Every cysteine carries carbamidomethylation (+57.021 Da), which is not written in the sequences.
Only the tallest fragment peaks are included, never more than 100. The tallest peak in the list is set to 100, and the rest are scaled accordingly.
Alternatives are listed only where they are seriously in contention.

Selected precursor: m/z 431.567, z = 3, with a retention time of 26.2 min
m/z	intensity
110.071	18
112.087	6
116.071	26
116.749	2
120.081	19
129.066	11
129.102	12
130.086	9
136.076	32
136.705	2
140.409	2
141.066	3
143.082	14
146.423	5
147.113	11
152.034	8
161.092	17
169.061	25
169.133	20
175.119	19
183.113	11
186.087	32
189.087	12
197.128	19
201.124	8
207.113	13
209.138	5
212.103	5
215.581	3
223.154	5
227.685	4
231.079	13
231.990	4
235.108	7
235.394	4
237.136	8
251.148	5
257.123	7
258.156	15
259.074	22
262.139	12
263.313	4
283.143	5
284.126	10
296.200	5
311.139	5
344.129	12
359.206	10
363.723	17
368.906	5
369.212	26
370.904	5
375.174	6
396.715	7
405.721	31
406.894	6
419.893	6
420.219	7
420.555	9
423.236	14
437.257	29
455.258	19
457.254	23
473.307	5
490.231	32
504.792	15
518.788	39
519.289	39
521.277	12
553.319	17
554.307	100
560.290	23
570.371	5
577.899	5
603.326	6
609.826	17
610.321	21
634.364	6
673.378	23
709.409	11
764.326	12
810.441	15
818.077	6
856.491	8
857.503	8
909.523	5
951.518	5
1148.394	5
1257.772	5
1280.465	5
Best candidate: GQAYFLRPGQR
Chance of being right: 99%
Calculated monoisotopic mass: 1291.6786 Da; Matched intensity: 35%; Measured neutral mass: 1291.679 Da; Order not shown by the fragments: G1-Q2, L6-R7, P8-Q10
Fragment matches:
mz,ion
112.087,imm(R-17)
120.081,imm(F)
136.076,imm(Y)
169.061,b2-17
175.119,y1
186.087,b2
257.123,b3
363.723,y6^2
437.257,y7^2
457.254,y4
518.788,y8^2
519.289,y8^2 M+1
554.307,y9^2
609.826,y10-17^2
709.409,y6-17

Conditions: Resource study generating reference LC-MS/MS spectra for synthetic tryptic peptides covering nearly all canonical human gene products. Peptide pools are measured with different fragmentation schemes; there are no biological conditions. Fragment ions were generated by HCD. Material: synthetic peptides.